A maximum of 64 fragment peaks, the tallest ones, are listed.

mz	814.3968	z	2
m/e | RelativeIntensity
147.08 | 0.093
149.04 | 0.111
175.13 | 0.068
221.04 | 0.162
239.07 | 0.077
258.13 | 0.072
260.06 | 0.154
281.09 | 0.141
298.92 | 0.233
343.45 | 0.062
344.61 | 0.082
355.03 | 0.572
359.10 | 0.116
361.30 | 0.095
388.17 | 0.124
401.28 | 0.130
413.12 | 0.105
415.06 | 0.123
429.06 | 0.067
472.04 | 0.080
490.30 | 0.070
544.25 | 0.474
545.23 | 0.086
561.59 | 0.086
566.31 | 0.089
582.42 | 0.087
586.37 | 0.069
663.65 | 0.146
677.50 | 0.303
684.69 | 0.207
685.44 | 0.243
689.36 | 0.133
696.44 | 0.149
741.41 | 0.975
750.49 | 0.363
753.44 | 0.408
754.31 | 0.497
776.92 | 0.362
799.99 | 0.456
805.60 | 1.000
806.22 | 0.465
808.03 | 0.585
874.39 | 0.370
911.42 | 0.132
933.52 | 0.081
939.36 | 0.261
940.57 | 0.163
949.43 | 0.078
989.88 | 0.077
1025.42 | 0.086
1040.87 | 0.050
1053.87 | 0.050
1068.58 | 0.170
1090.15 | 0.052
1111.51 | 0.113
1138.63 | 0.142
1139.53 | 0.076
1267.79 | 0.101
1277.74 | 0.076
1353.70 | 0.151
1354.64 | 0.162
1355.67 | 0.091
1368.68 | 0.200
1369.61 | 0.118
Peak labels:
parent-H2O 2+: 805.60
b12 2+: 741.41
b5-NH3: 544.25
parent-NH3 2+: 806.22
b11 2+: 677.50
y7: 939.36
y11: 1368.68
b2: 260.06
b11: 1353.70
y9: 1138.63
b6: 689.36
y3: 388.17
y11 iso1: 1369.61
b9: 1111.51
y10: 1267.79
b3: 361.30
y1: 147.08
b5-NH3 iso1: 545.23
b4-H2O: 472.04
y9 iso1: 1139.53
y2-NH3: 258.13
b4: 490.30
Potential peptides:
1) MQTEAQHERELQK	99%
Formula: C66H110N22O24S
Mass error: +0.4 ppm
Explained intensity: 42%
Cleavages seen: 8 of 12
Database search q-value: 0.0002
Residues whose order the peaks leave open: M1-Q2, A5-Q6, H7-R9

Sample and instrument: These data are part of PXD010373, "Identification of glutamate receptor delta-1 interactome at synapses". Sample from Mus musculus. The study maps proteins that bind the glutamate receptor delta-1 (GluD1) at developing synapses, to explain how it organises inhibitory synapses. GluD1 was immunoprecipitated from synaptic membrane fractions of postnatal day 15 mouse brains in three independent replicates, each compared with a control pull-down using total rabbit IgG. Sample details: strain: Swiss; material: brain synaptic membrane fraction; time: postnatal day 15; extract: immunoprecipitation, on-bead tryptic digest. Enzymatic digestion was performed using trypsin. Note that the data were acquired on Orbitrap Fusion Lumos with HCD fragmentation. Fragment tolerance: 0.5 m/z.